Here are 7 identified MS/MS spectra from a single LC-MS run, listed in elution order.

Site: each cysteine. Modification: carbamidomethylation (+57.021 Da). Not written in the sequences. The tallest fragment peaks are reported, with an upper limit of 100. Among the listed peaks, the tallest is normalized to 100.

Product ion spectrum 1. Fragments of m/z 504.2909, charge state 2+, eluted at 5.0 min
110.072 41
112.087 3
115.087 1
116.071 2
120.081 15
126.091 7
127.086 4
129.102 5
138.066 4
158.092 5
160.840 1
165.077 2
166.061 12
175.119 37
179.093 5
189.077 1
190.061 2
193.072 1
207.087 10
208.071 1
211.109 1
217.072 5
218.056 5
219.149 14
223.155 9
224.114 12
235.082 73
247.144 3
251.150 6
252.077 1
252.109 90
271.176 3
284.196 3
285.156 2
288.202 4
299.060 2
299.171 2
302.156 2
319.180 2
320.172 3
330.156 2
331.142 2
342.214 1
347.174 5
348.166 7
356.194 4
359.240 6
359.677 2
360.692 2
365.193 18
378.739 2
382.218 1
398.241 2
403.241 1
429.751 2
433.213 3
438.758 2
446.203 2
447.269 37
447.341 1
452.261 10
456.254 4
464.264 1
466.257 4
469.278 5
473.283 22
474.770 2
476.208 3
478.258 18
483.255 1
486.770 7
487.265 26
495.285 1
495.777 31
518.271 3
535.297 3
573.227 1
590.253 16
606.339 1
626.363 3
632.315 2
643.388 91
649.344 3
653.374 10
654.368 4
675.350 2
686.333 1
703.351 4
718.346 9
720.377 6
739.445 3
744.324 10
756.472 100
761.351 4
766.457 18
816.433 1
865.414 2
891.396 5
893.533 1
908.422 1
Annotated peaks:
  175.119 y1 +R
  288.202 y2 +I
  359.240 y3 +A
  473.283 y4 +N
  643.388 y5 +K(ac)
  756.472 y6 +I
  378.739 y6^2
  893.533 y7 +H
  447.269 y7^2
  252.109 b2 +NH
  365.193 b3 +I
  535.297 b4 +K(ac)
  649.344 b5 +N
  720.377 b6 +A
  360.692 b6^2
  158.092 y1-NH3
  271.176 y2-NH3
  342.214 y3-NH3
  456.254 y4-NH3
  626.363 y5-NH3
  739.445 y6-NH3
  438.758 y7-NH3^2
  235.082 b2-NH3
  348.166 b3-NH3
  518.271 b4-NH3
  632.315 b5-NH3
  703.351 b6-NH3
  816.433 b7-NH3
  224.114 a2
  495.285 precursor-H2O^2
  495.777 precursor-NH3^2
  223.155 int HI-CO
  251.150 int HI
  284.196 int IK(ac)
  285.156 int K(ac)N
  299.171 int NAI
  356.194 int K(ac)NA
  398.241 int IK(ac)N
  469.278 int IK(ac)NA
  110.072 imm. H
  112.087 imm. R-NH3
  126.091 imm. K(ac)-NH3
Best hit: NHIK(ac)NAIR [almost certain, 99%]
Calculated mass: 1006.5672 Da
Error: +0.0 ppm
Bond coverage: 7 of 7
Order taken from the database: none

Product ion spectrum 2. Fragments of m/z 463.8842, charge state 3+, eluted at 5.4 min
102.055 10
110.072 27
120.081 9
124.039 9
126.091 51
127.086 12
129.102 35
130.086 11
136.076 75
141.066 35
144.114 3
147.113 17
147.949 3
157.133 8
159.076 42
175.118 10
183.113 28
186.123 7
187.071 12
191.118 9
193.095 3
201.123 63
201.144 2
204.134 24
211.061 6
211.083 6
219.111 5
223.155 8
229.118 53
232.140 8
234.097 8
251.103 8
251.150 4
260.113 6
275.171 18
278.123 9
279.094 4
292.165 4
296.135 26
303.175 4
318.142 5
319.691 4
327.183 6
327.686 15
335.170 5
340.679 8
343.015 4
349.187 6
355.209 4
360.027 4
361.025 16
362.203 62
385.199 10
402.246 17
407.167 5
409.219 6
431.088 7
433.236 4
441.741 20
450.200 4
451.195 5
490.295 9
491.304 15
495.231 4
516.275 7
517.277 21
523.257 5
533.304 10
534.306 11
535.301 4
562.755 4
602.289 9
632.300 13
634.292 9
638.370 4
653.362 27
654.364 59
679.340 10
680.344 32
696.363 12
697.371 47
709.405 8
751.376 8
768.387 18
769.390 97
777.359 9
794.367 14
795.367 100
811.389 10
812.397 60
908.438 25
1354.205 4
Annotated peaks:
  175.118 y1 +R
  232.140 y2 +G
  402.246 y3 +K(ac)
  517.277 y4 +D
  632.300 y5 +D
  795.367 y6 +Y
  908.438 y7 +I
  523.257 y8^2 +H
  602.289 y10^2 +GT
  187.071 b2 +GE
  777.359 y6-H2O
  159.076 a2
  278.123 int GTH-H2O
  296.135 int GTH
  409.219 int GTHI
  102.055 imm. E
  110.072 imm. H
  126.091 imm. K(ac)-NH3
  136.076 imm. Y
Best hit: GEGTHIYDDK(ac)GR [almost certain, 99%]
Calculated mass: 1388.6321 Da
Error: -0.9 ppm
Bond coverage: 9 of 11
Order taken from the database: G1-E2, G3-T4

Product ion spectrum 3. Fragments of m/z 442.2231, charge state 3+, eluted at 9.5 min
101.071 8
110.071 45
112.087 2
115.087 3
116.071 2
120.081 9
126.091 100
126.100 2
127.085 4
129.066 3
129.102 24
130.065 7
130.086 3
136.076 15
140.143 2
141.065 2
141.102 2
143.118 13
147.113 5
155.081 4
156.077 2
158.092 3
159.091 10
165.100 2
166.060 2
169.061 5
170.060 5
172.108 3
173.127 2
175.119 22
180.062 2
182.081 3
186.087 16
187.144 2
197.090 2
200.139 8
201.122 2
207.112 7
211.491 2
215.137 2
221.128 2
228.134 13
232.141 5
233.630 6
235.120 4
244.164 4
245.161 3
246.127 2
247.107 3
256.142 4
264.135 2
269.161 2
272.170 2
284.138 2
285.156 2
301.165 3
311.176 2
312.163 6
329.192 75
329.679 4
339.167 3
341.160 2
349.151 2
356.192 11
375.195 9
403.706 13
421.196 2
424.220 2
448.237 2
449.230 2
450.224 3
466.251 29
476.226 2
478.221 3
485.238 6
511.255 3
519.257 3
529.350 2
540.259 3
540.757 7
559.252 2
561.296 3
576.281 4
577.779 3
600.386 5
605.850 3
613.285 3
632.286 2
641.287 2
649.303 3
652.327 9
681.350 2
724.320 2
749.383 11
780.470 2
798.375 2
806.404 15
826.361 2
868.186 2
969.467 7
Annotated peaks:
  175.119 y1 +R
  232.141 y2 +G
  329.192 y3 +P
  165.100 y3^2
  466.251 y4 +H
  233.630 y4^2
  652.327 y5 +W
  749.383 y6 +P
  375.195 y6^2
  806.404 y7 +G
  403.706 y7^2
  969.467 y8 +Y
  485.238 y8^2
  577.779 y10^2 +GQ
  228.134 b2 +K(ac)G
  356.192 b3 +Q
  519.257 b4 +Y
  576.281 b5 +G
  158.092 y1-NH3
  312.163 y3-NH3
  540.757 y9-NH3^2
  339.167 b3-NH3
  559.252 b5-NH3
  143.118 a1
  200.139 a2
  127.085 int GP-CO
  155.081 int GP
  186.087 int GQ
  235.120 int HP
  256.142 int PW-CO
  284.138 int PW
  341.160 int GPW
  349.151 int GQY
  421.196 int PWH
  478.221 int GPWH
  101.071 imm. Q
  110.071 imm. H
  112.087 imm. R-NH3
  126.091 imm. K(ac)-NH3
  136.076 imm. Y
  159.091 imm. W
Best hit: K(ac)GQYGPWHPGR [almost certain, 99%]
Calculated mass: 1323.6473 Da
Error: +0.2 ppm
Bond coverage: 10 of 10
Order taken from the database: none

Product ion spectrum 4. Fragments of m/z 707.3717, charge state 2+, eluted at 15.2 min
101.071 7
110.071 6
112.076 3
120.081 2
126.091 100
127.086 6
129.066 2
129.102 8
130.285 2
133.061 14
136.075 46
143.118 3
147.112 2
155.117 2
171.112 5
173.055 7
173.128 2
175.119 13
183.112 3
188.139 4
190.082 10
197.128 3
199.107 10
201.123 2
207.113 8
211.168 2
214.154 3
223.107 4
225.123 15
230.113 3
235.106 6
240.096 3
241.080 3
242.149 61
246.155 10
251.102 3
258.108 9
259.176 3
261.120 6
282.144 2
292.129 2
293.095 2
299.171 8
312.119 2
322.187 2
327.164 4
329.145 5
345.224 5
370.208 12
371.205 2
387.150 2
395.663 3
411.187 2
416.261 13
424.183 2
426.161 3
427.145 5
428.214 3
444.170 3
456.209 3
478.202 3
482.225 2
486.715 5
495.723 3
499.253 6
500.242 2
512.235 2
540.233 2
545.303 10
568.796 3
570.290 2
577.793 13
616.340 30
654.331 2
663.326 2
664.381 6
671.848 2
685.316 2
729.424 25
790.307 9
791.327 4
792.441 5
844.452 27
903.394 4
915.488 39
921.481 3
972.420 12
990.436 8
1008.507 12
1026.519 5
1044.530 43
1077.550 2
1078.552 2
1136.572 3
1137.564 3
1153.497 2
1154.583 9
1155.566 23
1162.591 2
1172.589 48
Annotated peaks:
  175.119 y1 +R
  246.155 y2 +A
  345.224 y3 +V
  416.261 y4 +A
  545.303 y5 +E
  616.340 y6 +A
  729.424 y7 +I
  844.452 y8 +D
  915.488 y9 +A
  1044.530 y10 +E
  1172.589 y11 +Q
  671.848 y12^2 +K(ac)
  242.149 b2 +AK(ac)
  370.208 b3 +Q
  499.253 b4 +E
  570.290 b5 +A
  685.316 b6 +D
  1026.519 y10-H2O
  1154.583 y11-H2O
  1155.566 y11-NH3
  577.793 y11-H2O^2
  225.123 b2-NH3
  482.225 b4-NH3
  214.154 a2
  171.112 int AV
  230.113 int QE-CO
  240.096 int QE-H2O
  258.108 int QE
  299.171 int K(ac)Q
  329.145 int QEA
  428.214 int K(ac)QE
  444.170 int QEAD
  101.071 imm. Q
  126.091 imm. K(ac)-NH3
  143.118 imm. K(ac)
Best hit: AK(ac)QEADIAEAVAR [almost certain, 99%]
Calculated mass: 1412.7260 Da
Error: +2.0 ppm
Bond coverage: 12 of 12
Order taken from the database: none

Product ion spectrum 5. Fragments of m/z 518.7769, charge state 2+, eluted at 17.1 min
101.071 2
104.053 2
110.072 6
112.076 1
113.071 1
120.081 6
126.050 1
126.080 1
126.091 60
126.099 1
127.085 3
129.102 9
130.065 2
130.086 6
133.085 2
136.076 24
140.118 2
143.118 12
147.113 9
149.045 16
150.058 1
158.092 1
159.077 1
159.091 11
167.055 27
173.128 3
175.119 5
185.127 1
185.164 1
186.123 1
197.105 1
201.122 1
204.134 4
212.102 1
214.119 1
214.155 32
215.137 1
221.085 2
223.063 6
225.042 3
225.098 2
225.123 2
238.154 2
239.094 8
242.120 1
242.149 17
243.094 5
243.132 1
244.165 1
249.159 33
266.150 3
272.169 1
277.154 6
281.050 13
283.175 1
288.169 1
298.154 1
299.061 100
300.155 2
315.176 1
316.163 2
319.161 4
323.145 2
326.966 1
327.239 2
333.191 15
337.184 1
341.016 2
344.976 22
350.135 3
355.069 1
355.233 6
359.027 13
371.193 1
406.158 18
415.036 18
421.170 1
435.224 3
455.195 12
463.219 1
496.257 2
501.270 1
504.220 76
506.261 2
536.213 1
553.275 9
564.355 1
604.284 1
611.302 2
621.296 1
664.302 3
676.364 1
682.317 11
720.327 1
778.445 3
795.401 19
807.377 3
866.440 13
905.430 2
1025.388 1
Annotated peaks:
  147.113 y1 +K
  333.191 y2 +W
  496.257 y3 +Y
  553.275 y4 +G
  682.317 y5 +E
  795.401 y6 +I
  866.440 y7 +A
  242.149 b2 +K(ac)A
  355.233 b3 +I
  129.102 y1-H2O
  130.086 y1-NH3
  316.163 y2-NH3
  664.302 y5-H2O
  225.123 b2-NH3
  143.118 a1
  214.155 a2
  327.239 a3
  300.155 int IEG
  350.135 int EGY
  371.193 int AIEG
  463.219 int IEGY
  536.213 int EGYW
  126.091 imm. K(ac)-NH3
  136.076 imm. Y
  159.091 imm. W
Best hit: K(ac)AIEGYWK [almost certain, 99%]
Calculated mass: 1035.5389 Da
Error: +0.3 ppm
Bond coverage: 7 of 7
Order taken from the database: none

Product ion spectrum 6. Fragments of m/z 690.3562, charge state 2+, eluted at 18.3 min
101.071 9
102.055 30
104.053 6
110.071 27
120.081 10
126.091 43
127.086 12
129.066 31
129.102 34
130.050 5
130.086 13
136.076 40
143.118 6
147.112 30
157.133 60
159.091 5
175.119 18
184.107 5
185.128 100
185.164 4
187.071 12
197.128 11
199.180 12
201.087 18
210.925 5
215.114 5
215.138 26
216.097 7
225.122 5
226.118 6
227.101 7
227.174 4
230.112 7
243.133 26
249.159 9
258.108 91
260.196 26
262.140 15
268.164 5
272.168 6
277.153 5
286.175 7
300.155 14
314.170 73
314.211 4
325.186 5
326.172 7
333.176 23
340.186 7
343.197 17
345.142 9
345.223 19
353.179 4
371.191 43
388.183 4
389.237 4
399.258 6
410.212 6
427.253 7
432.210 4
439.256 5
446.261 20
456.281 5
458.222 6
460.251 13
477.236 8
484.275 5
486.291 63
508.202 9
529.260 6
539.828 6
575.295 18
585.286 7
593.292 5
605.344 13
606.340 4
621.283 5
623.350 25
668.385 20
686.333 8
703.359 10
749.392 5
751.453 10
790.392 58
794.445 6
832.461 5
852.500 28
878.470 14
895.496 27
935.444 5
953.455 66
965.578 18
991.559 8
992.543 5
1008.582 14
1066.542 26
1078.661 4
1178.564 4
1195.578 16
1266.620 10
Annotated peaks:
  147.112 y1 +K
  262.140 y2 +D
  333.176 y3 +A
  446.261 y4 +L
  575.295 y5 +E
  703.359 y6 +Q
  790.392 y7 +S
  953.455 y8 +Y
  477.236 y8^2
  1066.542 y9 +L
  1195.578 y10 +E
  1266.620 y11 +A
  185.128 b2 +LA
  314.170 b3 +E
  427.253 b4 +L
  129.102 y1-H2O
  130.086 y1-NH3
  686.333 y6-NH3
  935.444 y8-H2O
  1178.564 y10-NH3
  157.133 a2
  286.175 a3
  399.258 a4
  300.155 int LAD
  345.142 int SQE
  353.179 int QEL-H2O
  371.191 int QEL
  458.222 int SQEL
  508.202 int YSQE
  101.071 imm. Q
  102.055 imm. E
  136.076 imm. Y
Best hit: LAELYSQELADK [almost certain, 99%]
Calculated mass: 1378.6980 Da
Error: -0.1 ppm
Bond coverage: 11 of 11
Order taken from the database: none

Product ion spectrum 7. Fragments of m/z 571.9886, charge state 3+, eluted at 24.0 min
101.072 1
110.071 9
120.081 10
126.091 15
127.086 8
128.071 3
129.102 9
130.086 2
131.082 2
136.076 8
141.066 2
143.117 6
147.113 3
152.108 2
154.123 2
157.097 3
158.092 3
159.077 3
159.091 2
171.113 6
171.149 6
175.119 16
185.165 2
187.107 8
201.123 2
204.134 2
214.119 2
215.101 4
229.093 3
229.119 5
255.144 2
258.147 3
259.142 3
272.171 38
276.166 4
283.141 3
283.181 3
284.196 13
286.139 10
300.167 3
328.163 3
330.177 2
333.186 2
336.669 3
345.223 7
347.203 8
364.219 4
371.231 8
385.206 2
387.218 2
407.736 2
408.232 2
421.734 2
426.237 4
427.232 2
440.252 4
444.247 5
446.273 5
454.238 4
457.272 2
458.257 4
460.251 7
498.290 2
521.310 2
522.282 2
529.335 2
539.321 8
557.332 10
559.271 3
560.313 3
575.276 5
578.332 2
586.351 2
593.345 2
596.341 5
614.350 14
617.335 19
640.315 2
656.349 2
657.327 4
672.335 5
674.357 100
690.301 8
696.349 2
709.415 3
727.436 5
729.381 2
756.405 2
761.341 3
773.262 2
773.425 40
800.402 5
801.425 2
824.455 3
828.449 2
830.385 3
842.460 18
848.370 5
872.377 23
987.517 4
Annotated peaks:
  175.119 y1 +R
  276.166 y2 +T
  347.203 y3 +A
  446.273 y4 +V
  560.313 y5 +N
  617.335 y6 +G
  674.357 y7 +G
  773.425 y8 +V
  387.218 y8^2
  987.517 y10 +DV
  284.196 b2 +IK(ac)
  371.231 b3 +S
  458.257 b4 +S
  557.332 b5 +V
  614.350 b6 +G
  727.436 b7 +I
  364.219 b7^2
  842.460 b8 +D
  421.734 b8^2
  158.092 y1-NH3
  259.142 y2-NH3
  330.177 y3-NH3
  300.167 y6-H2O^2
  656.349 y7-H2O
  657.327 y7-NH3
  756.405 y8-NH3
  440.252 b4-H2O
  539.321 b5-H2O
  596.341 b6-H2O
  824.455 b8-H2O
  529.335 a5
  586.351 a6
  129.102 int VG-CO
  157.097 int VG
  171.113 int GI
  187.107 int SV
  201.123 int ID-CO
  214.119 int NV
  215.101 int DV
  229.093 int GGN
  229.119 int ID
  258.147 int K(ac)S
  286.139 int GID
  328.163 int VGGN
  385.206 int VGID
  444.247 int K(ac)SSV
  126.091 imm. K(ac)-NH3
  143.117 imm. K(ac)
Best hit: IK(ac)SSVGIDVVGGNVATR [almost certain, 98%]
Calculated mass: 1712.9421 Da
Error: +1.1 ppm
Bond coverage: 15 of 16
Order taken from the database: I1-K2

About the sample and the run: The sample originates from Streptomyces coelicolor. The study maps lysine acetylation and succinylation in Streptomyces coelicolor and tests how deleting the sirtuin-type deacylases CobB1 and CobB2 changes them. Wild type was profiled for the acetylome, and wild type, ∆SccobB1 and ∆SccobB2 were quantified in three biological replicates after antibody enrichment of acetylated or succinylated peptides. Mycelium from TSB with 50 mM glucose was lysed in urea buffer with deacetylase inhibitors, TCA-precipitated and trypsin-digested. Acetyl- or succinyl-lysine peptides were enriched with antibody beads and run by nanoLC-MS/MS, data-dependent top 20, on a Q Exactive Orbitrap. Recorded for this sample: strain: M145; material: mycelium cells; medium: TSB with 50 mM glucose; time: log phase, 2 days. Protein digestion was performed with trypsin. Mass spectrometer Q Exactive HF-X, fragmentation HCD.